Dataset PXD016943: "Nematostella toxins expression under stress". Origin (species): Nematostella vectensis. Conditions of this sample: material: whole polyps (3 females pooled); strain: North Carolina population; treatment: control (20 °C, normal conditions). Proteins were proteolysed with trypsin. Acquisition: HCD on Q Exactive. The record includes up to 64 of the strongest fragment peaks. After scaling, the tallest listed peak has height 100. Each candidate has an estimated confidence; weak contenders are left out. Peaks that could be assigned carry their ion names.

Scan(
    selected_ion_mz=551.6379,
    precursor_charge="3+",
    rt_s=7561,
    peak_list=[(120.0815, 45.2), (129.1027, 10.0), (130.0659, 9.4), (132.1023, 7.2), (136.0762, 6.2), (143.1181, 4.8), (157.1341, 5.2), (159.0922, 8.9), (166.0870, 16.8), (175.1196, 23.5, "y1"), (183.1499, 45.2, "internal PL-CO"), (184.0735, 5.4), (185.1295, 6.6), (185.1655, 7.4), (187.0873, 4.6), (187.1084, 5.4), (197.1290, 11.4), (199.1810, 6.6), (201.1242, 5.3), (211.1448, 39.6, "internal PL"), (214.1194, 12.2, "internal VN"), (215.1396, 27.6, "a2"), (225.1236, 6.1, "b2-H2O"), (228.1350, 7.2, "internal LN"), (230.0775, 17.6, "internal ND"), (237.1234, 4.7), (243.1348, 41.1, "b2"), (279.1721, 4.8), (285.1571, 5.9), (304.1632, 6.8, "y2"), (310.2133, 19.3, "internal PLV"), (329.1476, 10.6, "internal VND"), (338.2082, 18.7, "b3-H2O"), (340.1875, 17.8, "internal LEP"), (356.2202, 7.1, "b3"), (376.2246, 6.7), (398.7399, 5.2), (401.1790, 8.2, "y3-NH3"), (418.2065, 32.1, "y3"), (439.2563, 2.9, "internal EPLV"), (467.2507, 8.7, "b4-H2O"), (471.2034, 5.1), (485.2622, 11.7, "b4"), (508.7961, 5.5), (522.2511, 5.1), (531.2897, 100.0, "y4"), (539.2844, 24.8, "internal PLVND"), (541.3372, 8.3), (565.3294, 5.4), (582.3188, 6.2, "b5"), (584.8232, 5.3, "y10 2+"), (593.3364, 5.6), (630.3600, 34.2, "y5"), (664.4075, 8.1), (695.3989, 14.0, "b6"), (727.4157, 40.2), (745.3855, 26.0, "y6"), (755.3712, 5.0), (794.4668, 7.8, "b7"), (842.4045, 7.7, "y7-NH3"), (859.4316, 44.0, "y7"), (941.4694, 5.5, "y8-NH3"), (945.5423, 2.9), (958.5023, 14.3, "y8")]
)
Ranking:
1. ELLEPLVNDVLNER | 0.99
PTMs: none
Molecular formula: C72H121N19O25
Calculated mass: 1651.8781 Da
Precursor error: +8.3 ppm
Explained intensity: 70%
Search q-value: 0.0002
Organism: Nematostella vectensis
Residues whose order the peaks leave open: E1-L2